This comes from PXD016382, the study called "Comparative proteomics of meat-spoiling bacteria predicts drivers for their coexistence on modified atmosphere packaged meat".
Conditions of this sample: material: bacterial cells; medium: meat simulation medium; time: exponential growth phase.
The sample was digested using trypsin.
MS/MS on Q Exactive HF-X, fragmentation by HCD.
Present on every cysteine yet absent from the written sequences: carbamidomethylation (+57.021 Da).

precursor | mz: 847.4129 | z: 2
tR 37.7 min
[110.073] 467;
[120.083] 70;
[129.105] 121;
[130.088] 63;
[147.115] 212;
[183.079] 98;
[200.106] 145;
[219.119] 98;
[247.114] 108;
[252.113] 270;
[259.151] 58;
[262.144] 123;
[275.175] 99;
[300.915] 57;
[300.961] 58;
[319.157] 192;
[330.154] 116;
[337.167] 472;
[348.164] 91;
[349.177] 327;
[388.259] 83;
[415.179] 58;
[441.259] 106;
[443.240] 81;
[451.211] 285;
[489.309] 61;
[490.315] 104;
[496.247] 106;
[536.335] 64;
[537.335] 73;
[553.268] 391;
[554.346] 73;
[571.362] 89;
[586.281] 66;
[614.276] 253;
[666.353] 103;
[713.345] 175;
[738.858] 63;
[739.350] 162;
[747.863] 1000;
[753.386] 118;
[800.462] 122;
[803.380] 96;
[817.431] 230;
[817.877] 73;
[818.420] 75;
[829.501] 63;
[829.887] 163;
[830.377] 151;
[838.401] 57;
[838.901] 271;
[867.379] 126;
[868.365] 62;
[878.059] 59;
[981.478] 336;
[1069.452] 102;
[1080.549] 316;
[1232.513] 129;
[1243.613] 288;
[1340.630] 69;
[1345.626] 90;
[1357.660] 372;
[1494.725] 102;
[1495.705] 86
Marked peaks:
y1 147.115
y2 262.144
y3 349.177
y4 496.247
y5 553.268
y6 666.353
y7 753.386
y9 981.478
y10 1080.549
y11 1243.613
y12 1357.660
y13 1494.725
y13(2+) 747.863
b2 200.106
b3 337.167
b4 451.211
b5 614.276
b6 713.345
y1-H2O 129.105
y1-NH3 130.088
y12-NH3 1340.630
y13-H2O(2+) 738.858
y13-NH3(2+) 739.350
y14-NH3(2+) 803.380
b2-NH3 183.079
b3-H2O 319.157
a5 586.281
p-H2O(2+) 838.401
p-NH3(2+) 838.901
internal HN 252.113
internal HNY 415.179
immonium H 110.073
immonium F 120.083
First choice: AQHNYVNNSLGFSDK
Confidence in the match: 0.99
Modifications: none
Molecular formula: C73H108N22O25
Matched intensity: 71%
From protein: Lipoteichoic acid synthase (ltaSB, A0A1D2LX46)
Residues: 602-616
Observed mass: 1692.811 Da